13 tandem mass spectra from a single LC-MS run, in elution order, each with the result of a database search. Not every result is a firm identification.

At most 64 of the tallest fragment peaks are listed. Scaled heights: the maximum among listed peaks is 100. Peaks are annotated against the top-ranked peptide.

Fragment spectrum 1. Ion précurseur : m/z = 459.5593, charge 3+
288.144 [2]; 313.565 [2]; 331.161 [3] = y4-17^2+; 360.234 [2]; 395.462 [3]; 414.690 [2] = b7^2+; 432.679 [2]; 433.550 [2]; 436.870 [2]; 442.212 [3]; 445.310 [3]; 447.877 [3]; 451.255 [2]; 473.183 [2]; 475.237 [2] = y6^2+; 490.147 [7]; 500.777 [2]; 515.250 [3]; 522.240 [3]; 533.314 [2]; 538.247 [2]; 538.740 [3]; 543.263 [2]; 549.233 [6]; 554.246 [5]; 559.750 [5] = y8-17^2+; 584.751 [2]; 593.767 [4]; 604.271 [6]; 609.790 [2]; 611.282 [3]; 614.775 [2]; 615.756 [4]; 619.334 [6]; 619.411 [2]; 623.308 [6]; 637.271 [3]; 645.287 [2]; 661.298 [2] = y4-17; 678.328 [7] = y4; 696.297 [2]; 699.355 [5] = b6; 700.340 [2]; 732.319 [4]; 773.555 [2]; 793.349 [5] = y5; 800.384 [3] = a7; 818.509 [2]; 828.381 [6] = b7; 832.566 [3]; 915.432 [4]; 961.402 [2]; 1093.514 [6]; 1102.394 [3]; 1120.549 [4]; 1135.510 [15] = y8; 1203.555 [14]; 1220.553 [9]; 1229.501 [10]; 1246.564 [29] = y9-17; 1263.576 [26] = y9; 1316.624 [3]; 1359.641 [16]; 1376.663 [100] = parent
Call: LQGERDEW(+31.99)RR, 85%
Formula: C56H89N21O20; Theoretical neutral mass: 1375.6593 Da

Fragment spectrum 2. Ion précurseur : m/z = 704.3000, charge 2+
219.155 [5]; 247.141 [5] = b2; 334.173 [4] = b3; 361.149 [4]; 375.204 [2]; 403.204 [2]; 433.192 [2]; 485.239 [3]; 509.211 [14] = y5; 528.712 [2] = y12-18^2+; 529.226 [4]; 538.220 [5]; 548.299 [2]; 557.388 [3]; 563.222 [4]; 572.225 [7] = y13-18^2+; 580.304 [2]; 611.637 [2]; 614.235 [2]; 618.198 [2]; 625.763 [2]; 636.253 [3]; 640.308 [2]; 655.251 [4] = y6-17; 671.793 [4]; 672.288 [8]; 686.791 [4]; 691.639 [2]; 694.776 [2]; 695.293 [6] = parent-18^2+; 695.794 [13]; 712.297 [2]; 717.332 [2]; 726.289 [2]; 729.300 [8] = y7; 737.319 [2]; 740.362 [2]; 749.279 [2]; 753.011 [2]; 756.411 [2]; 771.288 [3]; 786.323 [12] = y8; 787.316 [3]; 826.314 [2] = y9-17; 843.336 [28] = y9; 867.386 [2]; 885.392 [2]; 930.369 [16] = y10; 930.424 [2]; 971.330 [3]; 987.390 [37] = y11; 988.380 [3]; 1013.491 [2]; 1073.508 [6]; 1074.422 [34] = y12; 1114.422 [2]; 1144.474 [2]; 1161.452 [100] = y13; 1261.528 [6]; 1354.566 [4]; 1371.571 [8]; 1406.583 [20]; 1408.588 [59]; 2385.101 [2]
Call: FVSSGSGGGYGGGM(+31.99)R, 85%
Formula: C57H86N18O22S; Theoretical neutral mass: 1406.5885 Da

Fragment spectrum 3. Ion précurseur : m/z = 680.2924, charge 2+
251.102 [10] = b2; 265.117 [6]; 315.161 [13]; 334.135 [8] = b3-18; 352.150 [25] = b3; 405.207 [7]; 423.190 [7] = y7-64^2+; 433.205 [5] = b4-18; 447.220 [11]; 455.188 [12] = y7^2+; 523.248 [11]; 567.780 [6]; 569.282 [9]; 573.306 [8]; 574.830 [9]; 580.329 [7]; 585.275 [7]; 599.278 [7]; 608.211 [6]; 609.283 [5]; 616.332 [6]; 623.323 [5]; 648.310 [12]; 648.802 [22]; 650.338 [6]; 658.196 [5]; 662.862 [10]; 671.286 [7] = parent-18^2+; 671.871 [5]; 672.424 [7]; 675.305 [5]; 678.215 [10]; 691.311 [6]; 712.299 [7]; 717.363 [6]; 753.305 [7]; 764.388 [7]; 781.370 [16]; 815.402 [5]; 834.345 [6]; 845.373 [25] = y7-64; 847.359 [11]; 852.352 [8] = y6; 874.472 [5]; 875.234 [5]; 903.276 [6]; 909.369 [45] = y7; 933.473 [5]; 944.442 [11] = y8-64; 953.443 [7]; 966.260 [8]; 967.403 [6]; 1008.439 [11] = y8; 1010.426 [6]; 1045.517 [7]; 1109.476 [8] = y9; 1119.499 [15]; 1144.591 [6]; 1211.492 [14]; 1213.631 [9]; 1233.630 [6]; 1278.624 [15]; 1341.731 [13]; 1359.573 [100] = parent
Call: SYTVGVM(+15.99)M(+31.99)MHR, 15%; alternatively SYTVGVM(+15.99)MM(+31.99)HR, 10%; alternatively SYTVGVMM(+31.99)M(+15.99)HR, 10%
The doubt is over which residue is modified.

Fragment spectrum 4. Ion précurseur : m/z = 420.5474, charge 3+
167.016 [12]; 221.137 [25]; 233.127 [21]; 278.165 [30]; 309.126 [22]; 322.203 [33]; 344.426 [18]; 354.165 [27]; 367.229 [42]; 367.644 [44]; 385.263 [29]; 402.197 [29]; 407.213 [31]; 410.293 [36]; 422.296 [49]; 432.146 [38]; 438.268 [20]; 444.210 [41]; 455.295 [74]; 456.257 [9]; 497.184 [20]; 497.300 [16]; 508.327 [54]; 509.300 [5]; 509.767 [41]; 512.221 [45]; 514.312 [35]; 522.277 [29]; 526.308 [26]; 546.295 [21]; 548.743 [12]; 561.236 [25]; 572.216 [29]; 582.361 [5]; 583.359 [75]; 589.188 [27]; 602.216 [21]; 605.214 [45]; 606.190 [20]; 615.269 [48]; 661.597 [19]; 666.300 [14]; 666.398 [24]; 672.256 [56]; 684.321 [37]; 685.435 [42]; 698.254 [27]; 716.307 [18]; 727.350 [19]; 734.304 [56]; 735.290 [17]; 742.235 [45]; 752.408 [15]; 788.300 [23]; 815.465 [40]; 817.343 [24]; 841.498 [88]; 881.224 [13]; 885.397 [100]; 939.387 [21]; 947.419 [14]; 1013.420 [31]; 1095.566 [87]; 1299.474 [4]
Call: not identified

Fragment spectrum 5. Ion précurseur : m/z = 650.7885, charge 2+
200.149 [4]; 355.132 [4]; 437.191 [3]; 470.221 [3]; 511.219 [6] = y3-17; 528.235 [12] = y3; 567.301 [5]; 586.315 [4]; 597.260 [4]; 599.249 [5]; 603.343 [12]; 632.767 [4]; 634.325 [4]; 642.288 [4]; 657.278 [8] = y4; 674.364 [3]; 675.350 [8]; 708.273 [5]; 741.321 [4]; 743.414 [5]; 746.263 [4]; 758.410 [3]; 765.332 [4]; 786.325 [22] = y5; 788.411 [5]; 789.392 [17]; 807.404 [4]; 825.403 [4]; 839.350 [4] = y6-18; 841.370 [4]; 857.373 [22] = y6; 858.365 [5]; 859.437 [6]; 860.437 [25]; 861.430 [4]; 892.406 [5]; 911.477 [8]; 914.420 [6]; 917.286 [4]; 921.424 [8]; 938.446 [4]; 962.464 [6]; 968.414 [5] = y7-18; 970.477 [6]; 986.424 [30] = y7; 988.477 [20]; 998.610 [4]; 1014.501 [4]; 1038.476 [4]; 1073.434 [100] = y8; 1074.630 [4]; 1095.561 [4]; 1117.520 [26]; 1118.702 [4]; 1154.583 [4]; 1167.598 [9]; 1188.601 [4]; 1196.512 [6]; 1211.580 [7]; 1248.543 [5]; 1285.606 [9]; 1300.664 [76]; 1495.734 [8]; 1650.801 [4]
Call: NISEAEEW(+31.99)YK, 85%
Formula: C57H81N13O22; Theoretical neutral mass: 1299.5619 Da

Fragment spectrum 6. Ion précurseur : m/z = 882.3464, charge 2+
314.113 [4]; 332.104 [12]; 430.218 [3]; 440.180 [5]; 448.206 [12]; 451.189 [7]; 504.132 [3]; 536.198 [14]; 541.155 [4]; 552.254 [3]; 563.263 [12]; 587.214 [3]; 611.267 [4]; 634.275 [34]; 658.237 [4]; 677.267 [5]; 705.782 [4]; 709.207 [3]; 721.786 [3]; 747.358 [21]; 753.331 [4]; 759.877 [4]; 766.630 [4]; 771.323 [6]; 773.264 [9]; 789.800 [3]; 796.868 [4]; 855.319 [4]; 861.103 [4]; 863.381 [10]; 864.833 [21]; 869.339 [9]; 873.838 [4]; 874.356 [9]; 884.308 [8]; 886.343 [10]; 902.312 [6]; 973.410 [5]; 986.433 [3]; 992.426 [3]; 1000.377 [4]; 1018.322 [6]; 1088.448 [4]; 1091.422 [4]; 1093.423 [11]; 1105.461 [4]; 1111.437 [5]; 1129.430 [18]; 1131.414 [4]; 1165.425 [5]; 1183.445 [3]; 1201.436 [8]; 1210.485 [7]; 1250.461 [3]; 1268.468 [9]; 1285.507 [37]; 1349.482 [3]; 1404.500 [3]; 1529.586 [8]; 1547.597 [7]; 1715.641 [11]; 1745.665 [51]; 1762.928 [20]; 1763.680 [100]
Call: no confident match

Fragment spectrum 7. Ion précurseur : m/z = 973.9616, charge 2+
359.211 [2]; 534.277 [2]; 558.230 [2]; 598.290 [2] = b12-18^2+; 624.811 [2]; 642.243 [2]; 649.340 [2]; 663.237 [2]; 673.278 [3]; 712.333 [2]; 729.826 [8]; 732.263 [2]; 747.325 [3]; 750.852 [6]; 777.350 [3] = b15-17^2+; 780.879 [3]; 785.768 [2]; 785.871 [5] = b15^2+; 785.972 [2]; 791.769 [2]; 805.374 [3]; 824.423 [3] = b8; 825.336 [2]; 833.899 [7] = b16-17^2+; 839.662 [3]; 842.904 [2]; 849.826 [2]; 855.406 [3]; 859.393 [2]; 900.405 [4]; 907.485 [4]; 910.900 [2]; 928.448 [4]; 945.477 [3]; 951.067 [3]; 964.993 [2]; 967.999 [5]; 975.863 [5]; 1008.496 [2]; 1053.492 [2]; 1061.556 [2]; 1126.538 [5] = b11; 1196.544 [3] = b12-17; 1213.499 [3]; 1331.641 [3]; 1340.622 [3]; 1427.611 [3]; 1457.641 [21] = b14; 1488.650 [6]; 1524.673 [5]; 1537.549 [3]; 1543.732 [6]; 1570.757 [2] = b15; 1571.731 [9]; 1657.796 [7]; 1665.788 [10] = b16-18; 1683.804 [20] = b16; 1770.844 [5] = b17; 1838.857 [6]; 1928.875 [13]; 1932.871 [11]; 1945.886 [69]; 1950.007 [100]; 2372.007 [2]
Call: LLTSHTGNTSNSEDILSSA, 75%

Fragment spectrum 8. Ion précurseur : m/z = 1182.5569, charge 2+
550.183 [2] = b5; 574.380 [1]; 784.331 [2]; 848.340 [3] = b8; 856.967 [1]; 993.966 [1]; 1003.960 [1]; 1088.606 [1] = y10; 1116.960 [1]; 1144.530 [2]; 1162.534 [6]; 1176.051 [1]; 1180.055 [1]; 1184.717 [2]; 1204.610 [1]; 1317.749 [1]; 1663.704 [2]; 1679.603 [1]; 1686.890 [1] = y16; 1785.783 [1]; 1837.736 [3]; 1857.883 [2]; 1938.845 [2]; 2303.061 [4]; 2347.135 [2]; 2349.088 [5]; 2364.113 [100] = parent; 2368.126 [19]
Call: M(+15.99)ESADQAVAELN(+0.98)GTQVESVQLK, 55%

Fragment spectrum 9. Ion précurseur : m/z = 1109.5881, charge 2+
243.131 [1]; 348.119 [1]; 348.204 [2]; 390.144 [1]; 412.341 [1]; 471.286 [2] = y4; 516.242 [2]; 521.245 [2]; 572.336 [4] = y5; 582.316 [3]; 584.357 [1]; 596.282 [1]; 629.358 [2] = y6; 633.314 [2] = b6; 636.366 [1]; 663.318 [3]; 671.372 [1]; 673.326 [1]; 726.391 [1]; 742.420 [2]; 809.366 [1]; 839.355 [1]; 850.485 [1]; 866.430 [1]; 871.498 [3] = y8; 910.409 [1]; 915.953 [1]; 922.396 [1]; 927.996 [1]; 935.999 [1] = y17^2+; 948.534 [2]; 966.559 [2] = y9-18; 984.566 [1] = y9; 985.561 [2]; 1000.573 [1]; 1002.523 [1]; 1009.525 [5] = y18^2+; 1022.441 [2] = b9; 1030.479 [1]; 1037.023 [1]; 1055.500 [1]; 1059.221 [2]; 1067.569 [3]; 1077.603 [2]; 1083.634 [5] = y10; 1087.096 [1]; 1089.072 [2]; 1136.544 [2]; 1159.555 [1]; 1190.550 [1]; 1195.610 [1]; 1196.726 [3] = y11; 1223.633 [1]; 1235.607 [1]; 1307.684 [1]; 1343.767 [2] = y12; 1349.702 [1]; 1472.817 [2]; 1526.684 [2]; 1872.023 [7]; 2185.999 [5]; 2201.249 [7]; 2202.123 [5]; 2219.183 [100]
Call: VTFN(+0.98)GLNQM(+15.99)IVIELGTNPLK, 85%
Formula: C99H164N24O31S; Theoretical neutral mass: 2217.1715 Da

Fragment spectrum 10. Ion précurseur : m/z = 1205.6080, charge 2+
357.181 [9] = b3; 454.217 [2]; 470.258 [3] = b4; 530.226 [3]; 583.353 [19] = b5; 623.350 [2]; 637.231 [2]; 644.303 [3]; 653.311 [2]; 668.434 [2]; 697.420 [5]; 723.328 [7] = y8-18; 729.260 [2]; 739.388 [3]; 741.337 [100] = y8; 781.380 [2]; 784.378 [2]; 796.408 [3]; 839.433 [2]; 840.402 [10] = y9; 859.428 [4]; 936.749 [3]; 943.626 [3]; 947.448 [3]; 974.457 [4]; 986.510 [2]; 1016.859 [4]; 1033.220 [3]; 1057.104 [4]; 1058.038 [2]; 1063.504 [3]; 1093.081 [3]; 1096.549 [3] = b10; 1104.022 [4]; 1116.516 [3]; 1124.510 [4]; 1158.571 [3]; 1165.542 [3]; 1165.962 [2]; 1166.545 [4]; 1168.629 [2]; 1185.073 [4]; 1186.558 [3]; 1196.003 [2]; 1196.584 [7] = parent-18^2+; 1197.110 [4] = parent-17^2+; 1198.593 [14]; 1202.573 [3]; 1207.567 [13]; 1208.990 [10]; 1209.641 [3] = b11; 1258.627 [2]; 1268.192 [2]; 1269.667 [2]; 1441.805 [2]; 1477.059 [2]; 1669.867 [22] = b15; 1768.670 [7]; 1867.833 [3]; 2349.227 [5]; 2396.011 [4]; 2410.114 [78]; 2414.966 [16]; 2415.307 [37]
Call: LDQILLN(+0.98)GNNITM(+15.99)LVPGGEGPEV, 50%; alternatively LDQILLNGNN(+0.98)ITM(+15.99)LVPGGEGPEV, 10%; alternatively LDQILLNGN(+0.98)NITM(+15.99)LVPGGEGPEV, 10%
The doubt is over which residue is modified.

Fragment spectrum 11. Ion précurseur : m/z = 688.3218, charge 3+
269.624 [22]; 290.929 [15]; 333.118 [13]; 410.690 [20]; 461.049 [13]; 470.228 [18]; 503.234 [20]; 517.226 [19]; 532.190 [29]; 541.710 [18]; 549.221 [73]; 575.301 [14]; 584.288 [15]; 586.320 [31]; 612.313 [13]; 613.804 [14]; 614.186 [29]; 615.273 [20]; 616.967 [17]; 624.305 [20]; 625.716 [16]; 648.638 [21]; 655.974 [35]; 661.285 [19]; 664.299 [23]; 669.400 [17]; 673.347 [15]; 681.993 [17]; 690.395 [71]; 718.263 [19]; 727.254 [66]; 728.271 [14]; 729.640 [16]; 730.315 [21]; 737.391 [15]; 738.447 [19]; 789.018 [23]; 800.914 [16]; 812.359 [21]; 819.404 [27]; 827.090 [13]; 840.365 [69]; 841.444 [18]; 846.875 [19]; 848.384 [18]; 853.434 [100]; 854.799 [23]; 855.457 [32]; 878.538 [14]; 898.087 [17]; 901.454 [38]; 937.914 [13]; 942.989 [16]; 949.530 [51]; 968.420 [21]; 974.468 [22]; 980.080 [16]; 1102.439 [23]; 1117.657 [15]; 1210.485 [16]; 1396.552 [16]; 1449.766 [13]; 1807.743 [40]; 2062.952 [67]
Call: unknown

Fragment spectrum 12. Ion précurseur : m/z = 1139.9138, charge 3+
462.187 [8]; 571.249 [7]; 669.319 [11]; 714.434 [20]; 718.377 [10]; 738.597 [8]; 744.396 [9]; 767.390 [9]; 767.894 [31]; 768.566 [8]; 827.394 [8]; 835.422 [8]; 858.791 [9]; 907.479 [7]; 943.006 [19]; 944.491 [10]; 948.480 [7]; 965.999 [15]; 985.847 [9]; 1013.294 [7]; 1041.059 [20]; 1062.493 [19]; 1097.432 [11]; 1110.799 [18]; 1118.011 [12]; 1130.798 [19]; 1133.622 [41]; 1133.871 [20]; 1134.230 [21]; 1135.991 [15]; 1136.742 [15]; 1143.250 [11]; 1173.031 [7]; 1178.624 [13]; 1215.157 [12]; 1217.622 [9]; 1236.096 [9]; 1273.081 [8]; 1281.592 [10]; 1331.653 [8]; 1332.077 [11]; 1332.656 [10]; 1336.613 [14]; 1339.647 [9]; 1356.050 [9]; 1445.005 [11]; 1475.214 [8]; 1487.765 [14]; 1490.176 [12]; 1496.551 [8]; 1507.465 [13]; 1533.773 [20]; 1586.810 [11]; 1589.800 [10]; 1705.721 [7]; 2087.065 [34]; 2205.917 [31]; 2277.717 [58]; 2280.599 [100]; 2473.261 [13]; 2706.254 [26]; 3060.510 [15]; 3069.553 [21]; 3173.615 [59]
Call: unidentified

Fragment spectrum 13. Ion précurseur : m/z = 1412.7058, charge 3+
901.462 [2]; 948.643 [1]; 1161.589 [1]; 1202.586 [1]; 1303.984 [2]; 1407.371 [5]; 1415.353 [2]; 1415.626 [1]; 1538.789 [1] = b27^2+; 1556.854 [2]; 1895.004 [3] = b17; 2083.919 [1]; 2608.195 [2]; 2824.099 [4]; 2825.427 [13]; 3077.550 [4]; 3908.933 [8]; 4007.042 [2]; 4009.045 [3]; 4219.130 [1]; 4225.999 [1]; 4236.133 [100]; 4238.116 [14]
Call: EVIFSVEDGSVKMFLRGRPVPMM(+15.99)IPDELAPTYSLDTR plus an aluminium ion in place of three protons (+23.958 Da), site not determined, 10%; alternatively EVIFSVEDGSVKMFLRGRPVPM(+15.99)MIPDELAPTYSLDTR plus an aluminium ion in place of three protons (+23.958 Da), site not determined, 10%; alternatively EVIFSVEDGSVKM(+15.99)FLRGRPVPMMIPDELAPTYSLDTR and an aluminium ion in place of three protons (+23.958 Da), position not fixed by the fragments, 10%
The doubt is over which residue is modified.

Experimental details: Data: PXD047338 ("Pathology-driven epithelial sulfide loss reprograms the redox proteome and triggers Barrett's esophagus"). Sample species: Homo sapiens. Experimental condition: material: esophageal biopsy. Proteins were proteolysed with trypsin. What were the spectra measured on? timsTOF Pro 2.